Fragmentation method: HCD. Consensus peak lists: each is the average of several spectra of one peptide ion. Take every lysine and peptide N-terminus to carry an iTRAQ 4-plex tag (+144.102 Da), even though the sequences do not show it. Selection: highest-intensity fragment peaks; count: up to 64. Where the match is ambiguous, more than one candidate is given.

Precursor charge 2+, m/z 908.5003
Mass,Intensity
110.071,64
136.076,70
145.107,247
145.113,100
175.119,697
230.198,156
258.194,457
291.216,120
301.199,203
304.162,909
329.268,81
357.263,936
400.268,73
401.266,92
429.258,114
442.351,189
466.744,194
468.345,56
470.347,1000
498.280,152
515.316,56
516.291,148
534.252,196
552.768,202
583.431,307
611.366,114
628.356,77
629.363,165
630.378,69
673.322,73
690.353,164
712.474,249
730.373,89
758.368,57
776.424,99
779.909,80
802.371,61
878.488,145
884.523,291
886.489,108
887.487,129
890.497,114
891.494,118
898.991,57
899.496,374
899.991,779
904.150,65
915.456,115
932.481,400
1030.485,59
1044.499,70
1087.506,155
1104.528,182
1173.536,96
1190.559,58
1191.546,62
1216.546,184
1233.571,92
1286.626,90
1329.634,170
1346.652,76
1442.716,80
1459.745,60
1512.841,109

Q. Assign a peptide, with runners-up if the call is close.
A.
1. LVIIEGDLERTEER	confident

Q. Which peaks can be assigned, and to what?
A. whole tag (145.107) | y1 (175.119) | a1 (230.198) | b1 (258.194) | y2 (304.162) | a2 (329.268) | b2 (357.263) | a3 (442.351) | y7(2+) (466.744) | b3 (470.347) | y4 (534.252) | y9(2+) (552.768) | b4 (583.431) | y5-NH3 (673.322) | y5 (690.353) | b5 (712.474) | y12(2+) (730.373) | y13(2+) (779.909) | y6-NH3 (802.371) | b7 (884.523) | prec-H2O(2+) (899.496) | prec-NH3(2+) (899.991) | y7-NH3 (915.456) | y7 (932.481) | y8-NH3 (1030.485) | y9-NH3 (1087.506) | y9 (1104.528) | y10-NH3 (1216.546) | y10 (1233.571) | y11-NH3 (1329.634) | y11 (1346.652) | y12-NH3 (1442.716) | y12 (1459.745) | b12 (1512.841)

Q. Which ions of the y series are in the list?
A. y1, y2, y4, y5, y7, y9, y10, y11, y12 and y13.

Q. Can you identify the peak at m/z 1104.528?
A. m/z 1104.528, ion y9, the last 9 residues (GDLERTEER), charge 1+.

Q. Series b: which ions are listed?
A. b1, b2, b3, b4, b5, b7 and b12.